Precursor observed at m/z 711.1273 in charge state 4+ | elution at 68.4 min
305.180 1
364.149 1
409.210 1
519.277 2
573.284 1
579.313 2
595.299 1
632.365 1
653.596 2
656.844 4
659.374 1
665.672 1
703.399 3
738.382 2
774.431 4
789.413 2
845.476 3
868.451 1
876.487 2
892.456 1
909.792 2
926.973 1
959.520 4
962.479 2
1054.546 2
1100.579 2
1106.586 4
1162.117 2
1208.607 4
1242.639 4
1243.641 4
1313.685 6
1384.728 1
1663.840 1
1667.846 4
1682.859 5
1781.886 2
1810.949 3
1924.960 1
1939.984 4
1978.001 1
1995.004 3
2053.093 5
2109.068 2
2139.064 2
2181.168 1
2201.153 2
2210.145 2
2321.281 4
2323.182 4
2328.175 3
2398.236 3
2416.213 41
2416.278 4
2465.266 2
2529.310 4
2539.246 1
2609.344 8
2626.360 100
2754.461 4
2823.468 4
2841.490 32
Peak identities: 305.180 [y3]; 519.277 [y5]; 632.365 [y6]; 703.399 [y7]; 774.431 [y8]; 845.476 [y9]; 959.520 [y10]; 1106.586 [y11]; 1243.641 [y12]; 1682.859 [y15]; 1810.949 [y16]; 1939.984 [y17]; 2053.093 [y18]; 1100.579 [y19 2+]; 2416.213 [y21]; 1208.607 [y21 2+]; 2529.310 [y22]; 2626.360 [y23]; 1313.685 [y23 2+]; 2754.461 [y24]; 789.413 [b7]; 868.451 [b14 2+]; 579.313 [b14 3+]; 2139.064 [b18]; 2210.145 [b19]; 2323.182 [b20]; 1162.117 [b20 2+]; 2398.236 [y21-H2O]; 2609.344 [y23-NH3]; 2841.490 [parent]; 364.149 [int SEF]
Matches:
* SKPISEFIEKYYLHFNAAALVDASK	confident
Formula: C133H201N31O38 | Calculated monoisotopic mass: 2840.4749 Da | Matched intensity: 80% | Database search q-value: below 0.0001 | Neutral mass: 2840.480 Da

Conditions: Sample organism: Chryseobacterium nematophagum. Recorded for this sample: material: culture supernatant (secreted proteins); time: overnight culture; extract: TCA precipitation. Protease used: trypsin. The instrument used was timsTOF HT.